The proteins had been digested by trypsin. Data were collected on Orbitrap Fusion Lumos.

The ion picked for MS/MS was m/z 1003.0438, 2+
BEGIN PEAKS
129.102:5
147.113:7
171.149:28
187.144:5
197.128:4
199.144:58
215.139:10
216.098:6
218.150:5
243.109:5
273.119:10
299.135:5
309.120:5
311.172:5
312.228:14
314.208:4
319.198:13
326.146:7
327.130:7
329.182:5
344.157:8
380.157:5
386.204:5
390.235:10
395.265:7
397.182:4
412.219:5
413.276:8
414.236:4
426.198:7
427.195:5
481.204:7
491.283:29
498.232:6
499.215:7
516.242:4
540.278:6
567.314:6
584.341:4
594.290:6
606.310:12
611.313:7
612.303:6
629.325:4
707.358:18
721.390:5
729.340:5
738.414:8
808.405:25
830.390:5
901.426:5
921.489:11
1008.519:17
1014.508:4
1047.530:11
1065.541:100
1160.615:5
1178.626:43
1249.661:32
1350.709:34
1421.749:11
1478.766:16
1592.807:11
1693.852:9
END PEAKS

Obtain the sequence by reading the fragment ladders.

The precursor at m/z 1003.0438, charge 2+, has a neutral mass of 2004.073 Da.

Series: y; read from: C-terminus; start: water plus a proton (19.018):
y1 147.113: +128.095 = K
y2 218.150: +71.037 = A
y3 319.198: +101.048 = T
y4 390.235: +71.037 = A
y5 491.283: +101.048 = T
y6 606.310: +115.027 = D
y7 707.358: +101.048 = T
y8 808.405: +101.047 = T
y9 921.489: +113.084 = L/I
y10 1008.519: +87.030 = S
y11 1065.541: +57.022 = G
y12 1178.626: +113.085 = L/I
y13 1249.661: +71.035 = A
y14 1350.709: +101.048 = T
y15 1421.749: +71.040 = A
y16 1478.766: +57.017 = G
y17 1592.807: +114.041 = N
y18 1693.852: +101.045 = T
Last y ion to MH+: 311.23 = a gap, not read here

b ions: N-terminus first, starting mass one proton (1.007):
b2 199.144: +198.137 = maybe V + V
b3 312.228: +113.084 = L/I
b4 413.276: +101.048 = T
b6 584.341: +171.065 = a gap, perhaps G + N

The steps fix <gap 198.137>LTNGATALGSLTTDTATAK, where a mass stands for residues that they leave open. Any L could be I.

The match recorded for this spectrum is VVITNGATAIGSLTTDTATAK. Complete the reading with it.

VV accounts for the 198.137 gap (calc. 198.137).
Total: 2004.074 Da calculated, 2004.073 Da from the precursor.

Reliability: confident
Annotation: 129.10 y1-H2O | 147.11 y1 | 171.15 a2 | 187.14 int(IT-CO) | 197.13 int(IT-H2O) | 199.14 b2 | 215.14 int(IT) | 216.10 int(TN) | 218.15 y2 | 243.11 int(NGA) | 273.12 int(TNG) | 311.17 int(ITN-H2O) | 312.23 b3 | 314.21 int(VIT) | 319.20 y3 | 329.18 int(ITN) | 344.16 int(TNGA) | 386.20 int(ITNG) | 390.24 y4 | 395.27 b4-H2O | 413.28 b4 | 491.28 y5 | 567.31 b6-NH3 | 584.34 b6 | 606.31 y6 | 707.36 y7 | 738.41 b8-H2O | 808.41 y8 | 921.49 y9 | 1008.52 y10 | 1047.53 y11-H2O | 1065.54 y11 | 1160.62 y12-H2O | 1178.63 y12 | 1249.66 y13 | 1350.71 y14 | 1421.75 y15 | 1478.77 y16 | 1592.81 y17 | 1693.85 y18